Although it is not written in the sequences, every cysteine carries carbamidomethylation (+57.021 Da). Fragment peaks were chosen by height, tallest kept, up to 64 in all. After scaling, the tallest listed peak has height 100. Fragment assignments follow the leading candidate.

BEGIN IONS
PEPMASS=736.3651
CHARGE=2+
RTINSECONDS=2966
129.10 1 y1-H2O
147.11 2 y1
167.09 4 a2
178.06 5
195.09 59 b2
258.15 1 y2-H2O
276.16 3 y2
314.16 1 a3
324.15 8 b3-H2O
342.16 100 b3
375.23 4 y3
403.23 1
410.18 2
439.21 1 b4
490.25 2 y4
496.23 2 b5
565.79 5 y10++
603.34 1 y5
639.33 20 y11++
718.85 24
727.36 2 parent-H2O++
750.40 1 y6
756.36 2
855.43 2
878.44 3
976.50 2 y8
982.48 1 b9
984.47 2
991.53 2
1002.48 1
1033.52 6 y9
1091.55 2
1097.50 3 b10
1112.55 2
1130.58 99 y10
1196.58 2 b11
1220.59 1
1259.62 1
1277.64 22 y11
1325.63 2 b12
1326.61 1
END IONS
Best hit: GHFPGPEFLDVEK - very high, 99%
Modified residues: none; Monoisotopic mass: 1470.7143 Da; Intensity explained: 87%; From protein: Rho GTPase-activating protein 12 (ARHGAP12, Q8IWW6); Position in protein: 178-190; Protein's organism: Homo sapiens; Measured neutral mass: 1470.716 Da; Order taken from the database: G1-H2, P6-E7

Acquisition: Sample: Homo sapiens. Precursors were fragmented using HCD.